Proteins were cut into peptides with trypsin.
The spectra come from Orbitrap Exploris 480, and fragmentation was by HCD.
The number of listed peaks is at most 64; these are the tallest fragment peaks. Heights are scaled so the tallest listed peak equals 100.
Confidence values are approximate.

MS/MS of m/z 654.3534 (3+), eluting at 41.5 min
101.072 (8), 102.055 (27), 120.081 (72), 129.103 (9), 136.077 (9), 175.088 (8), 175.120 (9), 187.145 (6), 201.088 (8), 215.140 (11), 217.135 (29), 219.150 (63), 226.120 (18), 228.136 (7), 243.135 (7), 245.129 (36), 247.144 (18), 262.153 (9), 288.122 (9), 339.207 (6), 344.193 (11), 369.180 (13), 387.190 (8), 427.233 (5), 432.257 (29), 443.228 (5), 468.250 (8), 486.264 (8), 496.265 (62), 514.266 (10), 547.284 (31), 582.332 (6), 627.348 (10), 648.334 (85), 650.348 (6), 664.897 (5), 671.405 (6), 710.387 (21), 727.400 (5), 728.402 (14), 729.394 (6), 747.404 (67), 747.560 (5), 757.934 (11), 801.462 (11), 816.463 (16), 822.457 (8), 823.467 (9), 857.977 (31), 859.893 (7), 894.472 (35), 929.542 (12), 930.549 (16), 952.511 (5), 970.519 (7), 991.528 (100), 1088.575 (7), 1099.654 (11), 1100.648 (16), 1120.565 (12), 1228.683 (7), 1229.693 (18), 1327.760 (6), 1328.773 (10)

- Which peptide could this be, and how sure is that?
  {"GSVQAALTLEPFVTDAVSR": "99%"}

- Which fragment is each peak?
  * 101.072 = imm(Q)
* 102.055 = imm(E)
* 120.081 = imm(F)
* 175.120 = y1
* 187.145 = LT-CO internal
* 215.140 = LT internal
* 217.135 = PF-CO internal
* 226.120 = b3-H2O
* 228.136 = VQ internal
* 243.135 = LE internal
* 245.129 = PF internal
* 262.153 = y2
* 288.122 = TDA internal
* 344.193 = y3-NH3
* 387.190 = VTDA internal
* 432.257 = y4
* 443.228 = b5
* 496.265 = y9++
* 514.266 = b6
* 547.284 = y5
* 627.348 = b7
* 648.334 = y6
* 710.387 = b8-H2O
* 728.402 = b8
* 729.394 = y7-H2O
* 747.404 = y7
* 823.467 = b9-H2O
* 894.472 = y8
* 952.511 = y18++
* 970.519 = b10
* 991.528 = y9
* 1120.565 = y10
Another precursor seems to contribute: FVAESVVEGLLAQDVAGKK, 3+, precursor 654.04. Ions: b2 247.144, y8 816.463, y9 929.542, y11 1099.654, y13 1327.760